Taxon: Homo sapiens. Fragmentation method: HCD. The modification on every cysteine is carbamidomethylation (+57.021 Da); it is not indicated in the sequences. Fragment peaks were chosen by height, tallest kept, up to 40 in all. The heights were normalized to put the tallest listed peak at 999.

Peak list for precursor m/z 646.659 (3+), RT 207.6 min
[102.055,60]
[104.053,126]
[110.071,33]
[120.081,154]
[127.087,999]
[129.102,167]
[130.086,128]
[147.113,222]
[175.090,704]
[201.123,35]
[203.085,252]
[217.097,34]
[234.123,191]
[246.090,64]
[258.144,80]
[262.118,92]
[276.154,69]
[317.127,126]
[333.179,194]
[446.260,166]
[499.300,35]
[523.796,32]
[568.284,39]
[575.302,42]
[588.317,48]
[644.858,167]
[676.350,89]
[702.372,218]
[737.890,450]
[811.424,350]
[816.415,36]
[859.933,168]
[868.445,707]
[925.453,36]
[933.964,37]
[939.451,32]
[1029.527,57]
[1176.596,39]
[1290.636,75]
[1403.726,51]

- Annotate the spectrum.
  m/z 147.113: y(1) +K
m/z 276.154: y(2) +E
m/z 333.179: y(3) +G
m/z 446.260: y(4) +L
m/z 575.302: y(5) +E
m/z 676.350: y(6) +T
m/z 523.796: y(9)++ +RTI
m/z 588.317: y(10)++ +E
m/z 644.858: y(11)++ +I
m/z 1403.726: y(12) +D
m/z 702.372: y(12)++
m/z 737.890: y(13)++ +A
m/z 811.424: y(14)++ +F
m/z 868.445: y(15)++ +N
m/z 933.964: y(16)++ +M
m/z 203.085: b(2) +AM
m/z 317.127: b(3) +N
m/z 129.102: y(1)-H2O
m/z 130.086: y(1)-NH3
m/z 258.144: y(2)-H2O
m/z 859.933: y(15)-NH3++
m/z 925.453: y(16)-NH3++
m/z 175.090: a(2)
m/z 234.123: NF-CO internal
m/z 246.090: MN internal
m/z 262.118: NF internal
m/z 102.055: imm(E)
m/z 104.053: imm(M)
m/z 120.081: imm(F)

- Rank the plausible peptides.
  AMNFADIERTITELGEK
ID confidence: 99%
Alternatives: -

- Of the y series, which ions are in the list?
  y1, y2, y3, y4, y5, y6, y9, y10, y11, y12, y13, y14, y15 and y16.

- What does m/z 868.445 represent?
  The peak at m/z 868.445 is assigned to y(15)++, which represents the last 15 residues (NFADIERTITELGEK), charge 2+.

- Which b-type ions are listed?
  b2 and b3.

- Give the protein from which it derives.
  Dihydrolipoyllysine-residue succinyltransferase component of 2-oxoglutarate dehydrogenase complex, mitochondrial (DLST, P36957), residues 337 to 353.